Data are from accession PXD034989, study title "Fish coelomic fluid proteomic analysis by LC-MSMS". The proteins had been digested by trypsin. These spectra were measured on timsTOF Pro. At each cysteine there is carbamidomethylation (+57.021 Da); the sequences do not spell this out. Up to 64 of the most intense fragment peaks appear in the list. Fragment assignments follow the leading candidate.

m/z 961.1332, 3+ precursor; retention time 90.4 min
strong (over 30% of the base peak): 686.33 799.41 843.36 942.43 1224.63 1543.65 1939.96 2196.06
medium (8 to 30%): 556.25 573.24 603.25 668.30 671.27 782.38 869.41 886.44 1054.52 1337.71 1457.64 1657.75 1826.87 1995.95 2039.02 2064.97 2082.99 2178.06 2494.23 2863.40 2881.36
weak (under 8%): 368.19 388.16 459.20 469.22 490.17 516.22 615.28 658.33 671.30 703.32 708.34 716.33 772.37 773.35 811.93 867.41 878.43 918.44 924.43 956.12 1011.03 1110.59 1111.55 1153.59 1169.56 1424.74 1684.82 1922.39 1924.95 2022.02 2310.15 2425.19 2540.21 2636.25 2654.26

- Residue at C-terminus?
  Arginine, R.

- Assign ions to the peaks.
  469.22: y3
556.25: y4
671.27: y5
843.36: y7
942.43: y8
1169.56: y10
1457.64: y12
1657.75: y14
1995.95: y18
2082.99: y19
2196.06: y20
2494.23: y23
2654.26: y24
388.16: b3
459.20: b4
573.24: b5
686.33: b6
799.41: b7
886.44: b8
1111.55: b11
1224.63: b12
1337.71: b13
1424.74: b14
1826.87: b17
1939.96: b18
2039.02: b19
878.43: y8-CH4SO
2064.97: y19-H2O
2178.06: y20-H2O
2636.25: y24-H2O
782.38: b7-NH3
869.41: b8-NH3
2022.02: b19-NH3
658.33: a6
2881.36: p
490.17: internal SCQN
516.22: internal CQNL

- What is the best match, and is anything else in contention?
  - NLCANLLSGPALLSCQNLVATDSFM(+15.99)R (prob. 0.99)